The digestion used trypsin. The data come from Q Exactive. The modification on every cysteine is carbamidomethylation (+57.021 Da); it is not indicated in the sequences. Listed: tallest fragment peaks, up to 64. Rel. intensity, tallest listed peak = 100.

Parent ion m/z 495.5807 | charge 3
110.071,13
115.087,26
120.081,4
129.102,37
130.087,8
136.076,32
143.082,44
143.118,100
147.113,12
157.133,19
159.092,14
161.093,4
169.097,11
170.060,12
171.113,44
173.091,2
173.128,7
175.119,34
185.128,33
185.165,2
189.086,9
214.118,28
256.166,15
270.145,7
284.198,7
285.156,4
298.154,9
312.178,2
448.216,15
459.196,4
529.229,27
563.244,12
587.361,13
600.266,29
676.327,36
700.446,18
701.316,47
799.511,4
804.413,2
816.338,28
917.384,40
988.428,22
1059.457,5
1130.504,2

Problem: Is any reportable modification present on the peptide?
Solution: No.

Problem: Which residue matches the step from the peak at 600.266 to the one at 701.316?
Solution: The peaks are 101.050 apart, matching threonine (T) with residue mass 101.048.

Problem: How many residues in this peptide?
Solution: 15 residues.

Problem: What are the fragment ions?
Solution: 175.119 y1, 312.178 y2, 529.229 y4, 600.266 y5, 701.316 y6, 816.338 y7, 917.384 y8, 459.196 y8++, 988.428 y9, 1059.457 y10, 1130.504 y11, 171.113 b2, 284.198 b3, 143.118 a2, 115.087 int(AA-CO), 143.082 int(AA), 157.133 int(LA-CO), 173.091 int(AT), 185.128 int(LA), 214.118 int(AAA), 256.166 int(LAA), 285.156 int(AAAA), 110.071 imm. H

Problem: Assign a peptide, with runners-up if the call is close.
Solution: AVLAAAATDTAGCHR (99%)

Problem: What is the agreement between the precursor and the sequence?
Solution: Compared with the calculated m/z (495.5807), the error amounts to +0.1 ppm.

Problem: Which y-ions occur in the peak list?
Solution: y1, y2, y4, y5, y6, y7, y8, y9, y10 and y11.

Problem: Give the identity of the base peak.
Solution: m/z 143.118 is a2: the first 2 residues (AV), charge 1+, minus CO.